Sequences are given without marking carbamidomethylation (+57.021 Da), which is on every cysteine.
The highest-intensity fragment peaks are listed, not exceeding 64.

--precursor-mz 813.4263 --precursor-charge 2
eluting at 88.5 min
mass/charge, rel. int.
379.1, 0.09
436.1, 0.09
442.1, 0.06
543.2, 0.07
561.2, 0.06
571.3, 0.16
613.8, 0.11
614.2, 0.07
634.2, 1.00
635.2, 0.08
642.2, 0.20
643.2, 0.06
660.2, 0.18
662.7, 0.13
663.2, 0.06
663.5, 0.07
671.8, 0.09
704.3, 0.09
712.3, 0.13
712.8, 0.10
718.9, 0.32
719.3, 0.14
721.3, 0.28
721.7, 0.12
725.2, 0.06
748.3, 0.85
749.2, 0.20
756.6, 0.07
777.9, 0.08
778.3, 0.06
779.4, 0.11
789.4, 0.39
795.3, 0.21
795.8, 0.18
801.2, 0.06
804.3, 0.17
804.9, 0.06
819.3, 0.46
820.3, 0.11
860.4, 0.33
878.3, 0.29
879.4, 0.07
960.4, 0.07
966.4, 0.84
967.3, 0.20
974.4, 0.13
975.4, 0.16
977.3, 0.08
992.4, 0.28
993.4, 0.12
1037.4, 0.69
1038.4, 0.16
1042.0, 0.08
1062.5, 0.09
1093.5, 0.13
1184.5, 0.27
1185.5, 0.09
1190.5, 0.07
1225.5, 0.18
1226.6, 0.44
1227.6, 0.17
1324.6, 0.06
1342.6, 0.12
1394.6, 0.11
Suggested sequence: ALVGTFAFANPTGFGR
Assignment confidence: high, 99%
Other contenders: nothing close
PTMs: none
Calculated mass: 1624.8362 Da
Matched intensity: 72%
Bond coverage: 12 of 15
Measured neutral mass: 1624.838 Da
Identified fragments: {"y3": 379.1, "y4": 436.1, "b5": 442.1, "a6": 561.2, "b6-H2O": 571.3, "y6": 634.2, "y6 isotope": 635.2, "b7-H2O": 642.2, "b7": 660.2, "y13^2+": 671.8, "y14^2+": 721.3, "y7": 748.3, "y7 isotope": 749.2, "y15^2+": 777.9, "a8": 779.4, "b8-H2O": 789.4, "y8-H2O": 801.2, "precursor-H2O^2+": 804.3, "y8": 819.3, "y8 isotope": 820.3, "b9-H2O": 860.4, "b9": 878.3, "b9 isotope": 879.4, "y9": 966.4, "y9 isotope": 967.3, "b10-H2O": 974.4, "b10-NH3": 975.4, "b10": 992.4, "b10 isotope": 993.4, "y10": 1037.4, "y10 isotope": 1038.4, "y11": 1184.5, "y11 isotope": 1185.5, "b12": 1190.5, "y13-H2O": 1324.6, "y13": 1342.6, "b14": 1394.6}

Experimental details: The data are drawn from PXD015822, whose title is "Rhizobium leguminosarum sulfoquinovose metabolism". The sample was taken from Rhizobium cf. leguminosarum. Sample details: material: whole cell lysate; treatment: sulfoquinovose. Peptides were generated by digestion with trypsin. The mass spectrometer used was LTQ Orbitrap Elite, with CID as the fragmentation method. Expect fragment mass errors of up to 0.5 m/z.